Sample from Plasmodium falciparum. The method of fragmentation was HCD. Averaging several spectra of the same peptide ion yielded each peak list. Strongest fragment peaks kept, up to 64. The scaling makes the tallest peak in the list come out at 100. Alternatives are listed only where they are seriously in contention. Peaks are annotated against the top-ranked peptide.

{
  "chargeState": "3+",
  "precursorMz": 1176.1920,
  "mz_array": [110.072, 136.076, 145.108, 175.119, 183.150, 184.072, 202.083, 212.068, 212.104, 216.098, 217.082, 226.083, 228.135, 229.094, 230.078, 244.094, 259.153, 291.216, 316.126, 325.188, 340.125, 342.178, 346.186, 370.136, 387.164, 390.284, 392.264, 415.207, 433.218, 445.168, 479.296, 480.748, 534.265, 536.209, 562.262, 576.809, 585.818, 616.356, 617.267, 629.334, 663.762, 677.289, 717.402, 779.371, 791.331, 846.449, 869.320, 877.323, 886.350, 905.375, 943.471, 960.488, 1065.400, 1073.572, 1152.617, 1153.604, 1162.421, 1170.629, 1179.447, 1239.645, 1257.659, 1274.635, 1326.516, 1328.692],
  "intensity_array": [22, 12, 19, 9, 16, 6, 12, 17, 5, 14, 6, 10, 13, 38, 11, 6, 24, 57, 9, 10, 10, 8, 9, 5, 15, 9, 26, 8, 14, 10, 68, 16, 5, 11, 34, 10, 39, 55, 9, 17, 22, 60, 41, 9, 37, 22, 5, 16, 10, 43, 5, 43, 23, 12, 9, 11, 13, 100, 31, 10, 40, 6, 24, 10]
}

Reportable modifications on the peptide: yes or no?
Yes, as follows: an iTRAQ 4-plex tag on the N-terminus, carbamidomethylation on C8 and an iTRAQ 4-plex tag on K29.

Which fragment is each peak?
110.072 = imm(H); 145.108 = whole tag; 184.072 = SN-H2O internal; 202.083 = SN internal; 216.098 = EN-CO internal; 217.082 = SE internal; 226.083 = EN-H2O internal; 228.135 = NI internal; 229.094 = NN internal; 230.078 = DN internal; 244.094 = EN internal; 259.153 = b_1; 291.216 = y_1; 316.126 = SNN internal; 325.188 = PIN internal; 342.178 = NNI internal; 346.186 = b_2; 387.164 = SNNA internal; 392.264 = y_2; 415.207 = b_3-H2O; 433.218 = b_3; 445.168 = SENN internal; 479.296 = y_3; 480.748 = y_7++; 534.265 = a_4; 562.262 = b_4; 576.809 = y_9-H2O++; 585.818 = y_9++; 616.356 = y_4; 629.334 = y_10++; 677.289 = b_5; 717.402 = y_5; 791.331 = b_6; 846.449 = y_6; 905.375 = b_7; 943.471 = y_7-NH3; 960.488 = y_7; 1065.400 = b_8; 1073.572 = y_8; 1152.617 = y_9-H2O; 1153.604 = y_9-NH3; 1162.421 = b_9-NH3; 1170.629 = y_9; 1179.447 = b_9; 1239.645 = y_10-H2O; 1257.659 = y_10; 1326.516 = b_10; 1328.692 = y_11

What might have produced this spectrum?
(+144.10)-NSSEDNNC(+57.02)NFSENNISNNASPINETHSTK(+144.10), probability 99%

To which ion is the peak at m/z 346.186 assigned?
The ion observed at m/z 346.186 is b_2. It represents the first 2 residues (NS), charge 1+.

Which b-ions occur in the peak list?
b1, b2, b3, b4, b5, b6, b7, b8, b9 and b10.

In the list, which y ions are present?
y1, y2, y3, y4, y5, y6, y7, y8, y9, y10 and y11.